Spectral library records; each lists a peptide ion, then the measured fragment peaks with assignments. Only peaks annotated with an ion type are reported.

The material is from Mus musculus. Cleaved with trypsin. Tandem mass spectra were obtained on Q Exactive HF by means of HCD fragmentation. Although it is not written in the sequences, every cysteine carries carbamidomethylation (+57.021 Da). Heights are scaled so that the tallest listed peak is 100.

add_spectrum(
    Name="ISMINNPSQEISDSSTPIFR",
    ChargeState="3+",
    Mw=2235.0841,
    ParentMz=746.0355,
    mz_values=[120.081, 157.061, 173.129, 175.072, 175.119, 183.113, 183.149, 185.092, 201.124, 203.066, 211.144, 216.098, 219.080, 228.135, 229.093, 230.114, 258.109, 295.140, 305.161, 313.151, 314.154, 322.188, 332.164, 342.177, 345.141, 417.253, 435.272, 442.194, 445.249, 515.299, 532.325, 555.278, 633.373, 656.307, 673.335, 720.405, 807.438, 922.464, 991.487, 992.495, 1009.496, 1114.521, 1122.581, 1251.625, 1252.625],
    intensity_values=[12, 8, 14, 7, 33, 8, 12, 7, 20, 11, 9, 7, 9, 11, 10, 5, 17, 11, 13, 15, 29, 13, 13, 7, 6, 7, 8, 35, 7, 19, 69, 8, 23, 13, 15, 31, 69, 37, 13, 15, 100, 8, 18, 8, 9],
    ann=["imm(F)", "internal SS-H2O", "a2", "internal SS", "y1", "b2-H2O", "internal PI-CO", "internal PS", "b2", "internal SD", "internal PI", "internal SQ", "internal SM", "internal IN", "internal NN", "internal QE-CO", "internal QE", "internal PSQ-H2O", "y2-NH3", "internal PSQ", "b3-H2O", "y2", "b3", "internal INN", "internal SQE", "a4", "y3", "internal PSQE", "b4", "y4-NH3", "y4", "internal PSQEI", "y5", "b6-NH3", "b6", "y6", "y7", "y8", "y9-H2O", "y9-H2O+i", "y9", "b10", "y10", "y11", "y11+i"]
)
Estimated probability: 99%

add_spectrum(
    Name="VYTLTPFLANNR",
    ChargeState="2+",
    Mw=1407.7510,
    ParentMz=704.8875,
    mz_values=[120.081, 136.076, 158.093, 171.113, 175.119, 187.144, 197.129, 199.108, 215.139, 235.144, 237.124, 245.129, 247.108, 263.139, 265.119, 272.136, 289.162, 298.176, 316.187, 332.197, 346.177, 358.213, 364.187, 386.179, 403.206, 416.229, 429.250, 457.216, 459.261, 474.243, 543.294, 560.310, 587.327, 734.396, 814.422, 831.448, 915.470, 932.496, 1045.581, 1102.600, 1128.617, 1146.628],
    intensity_values=[7, 41, 2, 2, 9, 13, 4, 2, 12, 35, 4, 9, 9, 21, 10, 4, 2, 11, 5, 4, 22, 7, 14, 4, 4, 2, 3, 2, 3, 10, 2, 2, 10, 9, 9, 100, 2, 23, 11, 2, 3, 16],
    ann=["imm(F)", "imm(Y)", "y1-NH3", "internal TP-CO", "y1", "internal TL-CO", "internal TL-H2O", "internal TP", "internal TL", "a2", "internal YT-CO", "b2-H2O", "internal YT-H2O", "b2", "internal YT", "y2-NH3", "y2", "internal TLT-H2O", "internal TLT", "internal FLA", "b3-H2O", "internal PFL", "b3", "y3-NH3", "y3", "y7²⁺", "internal PFLA", "y4-NH3", "b4-H2O", "y4", "internal PFLAN", "b5-H2O", "y5", "y6", "y7-NH3", "y7", "y8-NH3", "y8", "y9", "b10-H2O", "y10-H2O", "y10"]
)
Estimated probability: 99%